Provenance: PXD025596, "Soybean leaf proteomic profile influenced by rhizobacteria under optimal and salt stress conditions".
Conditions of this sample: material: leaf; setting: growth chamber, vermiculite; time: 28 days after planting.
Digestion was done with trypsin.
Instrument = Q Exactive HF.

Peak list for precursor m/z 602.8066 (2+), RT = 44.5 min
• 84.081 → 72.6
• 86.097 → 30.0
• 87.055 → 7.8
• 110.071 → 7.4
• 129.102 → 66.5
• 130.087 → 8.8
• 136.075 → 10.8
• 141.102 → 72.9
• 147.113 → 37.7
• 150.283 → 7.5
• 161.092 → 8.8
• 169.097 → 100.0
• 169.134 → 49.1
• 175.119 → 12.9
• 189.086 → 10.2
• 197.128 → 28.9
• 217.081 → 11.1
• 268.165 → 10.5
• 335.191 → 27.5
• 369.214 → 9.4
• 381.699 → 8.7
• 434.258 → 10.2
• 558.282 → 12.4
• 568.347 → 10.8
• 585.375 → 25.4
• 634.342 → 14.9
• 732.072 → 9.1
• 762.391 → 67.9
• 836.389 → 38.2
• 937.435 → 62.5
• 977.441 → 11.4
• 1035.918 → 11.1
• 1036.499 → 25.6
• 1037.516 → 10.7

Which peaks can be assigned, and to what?
147.113: y_1; 335.191: y_3; 434.258: y_4; 634.342: y_6; 836.389: y_8; 937.435: y_9; 1036.499: y_10; 169.097: b_2; 268.165: b_3; 369.214: b_4; 129.102: y_1-H2O; 130.087: y_1-NH3; 558.282: y_11-H2O^2+; 141.102: a_2; 161.092: TS-CO internal; 169.134: PV-CO internal; 189.086: TS internal; 197.128: PV internal; 84.081: imm. K-NH3

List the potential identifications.
APVTSDAEVSTK
ID confidence: 99%

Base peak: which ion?
m/z 169.097: b_2, the first 2 residues (AP), charge 1+.

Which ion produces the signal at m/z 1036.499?
That's y_10 at m/z 1036.499, in other words the last 10 residues (VTSDAEVSTK), charge 1+.

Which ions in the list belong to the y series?
y1, y3, y4, y6, y8, y9 and y10.